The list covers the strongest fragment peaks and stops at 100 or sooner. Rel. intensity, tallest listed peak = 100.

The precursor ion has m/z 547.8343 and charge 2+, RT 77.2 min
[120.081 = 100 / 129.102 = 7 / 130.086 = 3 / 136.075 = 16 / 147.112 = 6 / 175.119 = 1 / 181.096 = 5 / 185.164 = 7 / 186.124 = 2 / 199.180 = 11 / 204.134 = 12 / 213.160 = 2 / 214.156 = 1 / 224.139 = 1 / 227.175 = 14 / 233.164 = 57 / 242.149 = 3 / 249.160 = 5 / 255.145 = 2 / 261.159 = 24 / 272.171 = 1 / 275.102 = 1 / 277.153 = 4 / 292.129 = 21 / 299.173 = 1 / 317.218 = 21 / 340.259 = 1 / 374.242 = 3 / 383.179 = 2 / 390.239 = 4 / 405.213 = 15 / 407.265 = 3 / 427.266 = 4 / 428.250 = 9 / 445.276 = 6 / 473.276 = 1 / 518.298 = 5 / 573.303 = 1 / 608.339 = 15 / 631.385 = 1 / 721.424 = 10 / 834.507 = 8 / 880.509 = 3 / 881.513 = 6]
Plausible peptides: {"FLLLYQLGK": "firm"}
Modified residues: none; Molecular formula: C55H87N11O12; Calculated monoisotopic mass: 1093.6536 Da; Precursor mass error: +0.4 ppm; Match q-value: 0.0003; Order not fixed by the main ion series: F1-L2
Assigned peaks:
120.08 → immonium F
129.10 → y1-H2O
130.09 → y1-NH3
136.08 → immonium Y
147.11 → y1
186.12 → y2-H2O
199.18 → internal LL-CO
204.13 → y2
214.16 → internal QL-CO
227.18 → internal LL
233.16 → a2
242.15 → internal QL
249.16 → internal LY-CO
261.16 → b2
277.15 → internal LY
292.13 → internal YQ
299.17 → internal QLG
317.22 → y3
340.26 → internal LLL
374.24 → b3
390.24 → internal LLY
405.21 → internal LYQ
427.27 → y4-H2O
428.25 → y4-NH3
445.28 → y4
518.30 → internal LLYQ
608.34 → y5
721.42 → y6
834.51 → y7

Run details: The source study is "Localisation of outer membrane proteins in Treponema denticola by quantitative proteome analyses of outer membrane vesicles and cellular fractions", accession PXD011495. The sample originates from Treponema denticola ATCC 35405. SDS-PAGE for 6 min, in-gel trypsin digestion, Orbitrap (Q Exactive) LC-MS/MS, label-free quantification with MaxQuant. Recorded for this sample: strain: ATCC 35405. Digestion enzyme: trypsin. Instrument used: Q Exactive.